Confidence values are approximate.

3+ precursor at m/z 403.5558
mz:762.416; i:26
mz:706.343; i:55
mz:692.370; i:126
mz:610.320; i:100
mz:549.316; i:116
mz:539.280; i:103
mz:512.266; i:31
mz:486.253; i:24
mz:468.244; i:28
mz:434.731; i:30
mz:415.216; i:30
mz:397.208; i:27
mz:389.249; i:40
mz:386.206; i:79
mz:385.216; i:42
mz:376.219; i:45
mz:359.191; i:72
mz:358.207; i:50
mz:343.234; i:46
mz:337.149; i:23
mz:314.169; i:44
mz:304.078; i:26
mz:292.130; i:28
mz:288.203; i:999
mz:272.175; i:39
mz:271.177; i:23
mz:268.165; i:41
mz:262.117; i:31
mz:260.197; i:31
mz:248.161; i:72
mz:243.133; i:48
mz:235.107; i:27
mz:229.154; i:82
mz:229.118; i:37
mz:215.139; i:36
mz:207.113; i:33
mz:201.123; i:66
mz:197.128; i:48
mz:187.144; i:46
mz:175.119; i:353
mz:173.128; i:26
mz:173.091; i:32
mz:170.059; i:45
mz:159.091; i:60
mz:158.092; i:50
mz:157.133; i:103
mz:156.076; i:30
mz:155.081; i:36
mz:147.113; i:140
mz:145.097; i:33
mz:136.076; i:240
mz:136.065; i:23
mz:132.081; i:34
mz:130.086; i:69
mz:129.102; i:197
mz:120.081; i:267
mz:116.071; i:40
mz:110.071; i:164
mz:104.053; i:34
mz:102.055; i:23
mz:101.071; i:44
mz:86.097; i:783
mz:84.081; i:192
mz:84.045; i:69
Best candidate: ATLEALAYQTK
Match confidence: high, 99%
Close rivals: none
Modifications: none; Molecular formula: C54H89N13O18; Calculated mass: 1207.6449 Da; Precursor error: +0.6 ppm; Intensity explained: 43%; Backbone bonds with an ion: 8 of 10; From protein: Glycerol kinase (glpK, A0ABY0UYP2); Order taken from the database: A1-T2, L3-E4
What each peak is:
mz:762.416; i:26; annotation:?
mz:706.343; i:55; annotation:?
mz:692.370; i:126; annotation:?
mz:610.320; i:100; annotation:y5
mz:549.316; i:116; annotation:?
mz:539.280; i:103; annotation:y4
mz:512.266; i:31; annotation:?
mz:486.253; i:24; annotation:b5
mz:468.244; i:28; annotation:b5-H2O
mz:434.731; i:30; annotation:?
mz:415.216; i:30; annotation:b4
mz:397.208; i:27; annotation:b4-H2O
mz:389.249; i:40; annotation:?
mz:386.206; i:79; annotation:?
mz:385.216; i:42; annotation:?
mz:376.219; i:45; annotation:y3
mz:359.191; i:72; annotation:y3-NH3
mz:358.207; i:50; annotation:y3-H2O
mz:343.234; i:46; annotation:?
mz:337.149; i:23; annotation:?
mz:314.169; i:44; annotation:internal LEA
mz:304.078; i:26; annotation:?
mz:292.130; i:28; annotation:?
mz:288.203; i:999; annotation:?
mz:272.175; i:39; annotation:?
mz:271.177; i:23; annotation:?
mz:268.165; i:41; annotation:b3-H2O
mz:262.117; i:31; annotation:?
mz:260.197; i:31; annotation:?
mz:248.161; i:72; annotation:y2
mz:243.133; i:48; annotation:?
mz:235.107; i:27; annotation:?
mz:229.154; i:82; annotation:?
mz:229.118; i:37; annotation:?
mz:215.139; i:36; annotation:?
mz:207.113; i:33; annotation:?
mz:201.123; i:66; annotation:?
mz:197.128; i:48; annotation:?
mz:187.144; i:46; annotation:?
mz:175.119; i:353; annotation:?
mz:173.128; i:26; annotation:?
mz:173.091; i:32; annotation:b2
mz:170.059; i:45; annotation:?
mz:159.091; i:60; annotation:?
mz:158.092; i:50; annotation:?
mz:157.133; i:103; annotation:?
mz:156.076; i:30; annotation:?
mz:155.081; i:36; annotation:b2-H2O
mz:147.113; i:140; annotation:y1
mz:145.097; i:33; annotation:a2
mz:136.076; i:240; annotation:imm(Y)
mz:136.065; i:23; annotation:?
mz:132.081; i:34; annotation:?
mz:130.086; i:69; annotation:y1-NH3
mz:129.102; i:197; annotation:y1-H2O
mz:120.081; i:267; annotation:?
mz:116.071; i:40; annotation:y2-NH3++
mz:110.071; i:164; annotation:?
mz:104.053; i:34; annotation:?
mz:102.055; i:23; annotation:imm(E)
mz:101.071; i:44; annotation:imm(Q)
mz:86.097; i:783; annotation:imm(L/I)
mz:84.081; i:192; annotation:imm(K-NH3)
mz:84.045; i:69; annotation:imm(E-H2O)

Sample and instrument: Taxon: Maribacter sp. MAR_2009_72. Conditions of this sample: strain: MAR_2009_72 (DSM 29384); material: cells; medium: HaHa_100V with 0.3 g/L casamino acids; treatment: galactose; dose: 2 g/L; time: harvest at OD600 0.25. Protein cleavage by trypsin. The fragmentation method was HCD, and the measurements were made on Q Exactive HF.